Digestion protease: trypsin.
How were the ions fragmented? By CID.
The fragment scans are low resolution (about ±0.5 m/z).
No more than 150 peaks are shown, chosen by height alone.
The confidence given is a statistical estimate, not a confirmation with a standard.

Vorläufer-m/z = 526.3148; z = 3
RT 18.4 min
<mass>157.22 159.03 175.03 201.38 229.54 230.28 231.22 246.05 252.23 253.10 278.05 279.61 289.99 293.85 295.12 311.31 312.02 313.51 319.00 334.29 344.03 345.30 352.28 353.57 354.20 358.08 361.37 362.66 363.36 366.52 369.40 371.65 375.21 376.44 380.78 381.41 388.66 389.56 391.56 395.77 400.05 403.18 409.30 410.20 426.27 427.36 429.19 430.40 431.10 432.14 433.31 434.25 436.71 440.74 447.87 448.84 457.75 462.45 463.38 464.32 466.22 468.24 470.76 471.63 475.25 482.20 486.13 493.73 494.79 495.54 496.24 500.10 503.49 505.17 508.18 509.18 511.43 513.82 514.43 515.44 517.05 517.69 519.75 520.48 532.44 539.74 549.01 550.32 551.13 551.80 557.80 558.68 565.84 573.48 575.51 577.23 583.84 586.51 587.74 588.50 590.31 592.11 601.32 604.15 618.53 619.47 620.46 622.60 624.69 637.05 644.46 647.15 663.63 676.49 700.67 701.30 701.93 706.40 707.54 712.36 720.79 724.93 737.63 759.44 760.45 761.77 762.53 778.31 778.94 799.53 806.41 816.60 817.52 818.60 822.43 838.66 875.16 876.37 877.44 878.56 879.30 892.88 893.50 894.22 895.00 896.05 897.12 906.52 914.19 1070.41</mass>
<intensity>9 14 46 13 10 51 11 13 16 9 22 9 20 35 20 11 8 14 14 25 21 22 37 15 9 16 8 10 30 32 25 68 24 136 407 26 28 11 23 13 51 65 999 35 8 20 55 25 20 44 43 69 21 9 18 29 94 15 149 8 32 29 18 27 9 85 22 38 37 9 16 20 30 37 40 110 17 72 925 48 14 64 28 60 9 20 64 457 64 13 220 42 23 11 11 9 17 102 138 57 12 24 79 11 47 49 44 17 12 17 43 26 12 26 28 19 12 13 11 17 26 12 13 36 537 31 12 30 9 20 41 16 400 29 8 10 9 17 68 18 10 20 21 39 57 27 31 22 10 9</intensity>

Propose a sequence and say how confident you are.
SSDIK[TMT6plex]PGLSSK[TMT6plex]
Posterior probability: 99%
Other contenders: none close

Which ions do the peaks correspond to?
y1 +K[TMT6plex] = 376.44, y2 +S = 463.38, y3 +S = 550.32, y6 +PGL = 817.52, y6^2+ = 409.30, y7^2+ +K[TMT6plex] = 587.74, y8^2+ +I = 644.46, b2 +SS = 175.03, b4 +DI = 403.18, b5 +K[TMT6plex] = 760.45, b5^2+ = 380.78, b7^2+ +PG = 457.75, b8^2+ +L = 514.43, b9^2+ +S = 557.80, b10^2+ +S = 601.32, y2 isotope = 464.32, y3 isotope = 551.13, y6 isotope = 818.60

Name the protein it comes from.
FMR1-interacting protein NUFIP2 (Nufip2, Q5F2E7, Mus musculus), residues 303 to 313.

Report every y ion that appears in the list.
y1, y2, y3, y6, y7 and y8.

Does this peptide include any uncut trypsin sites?
None were missed.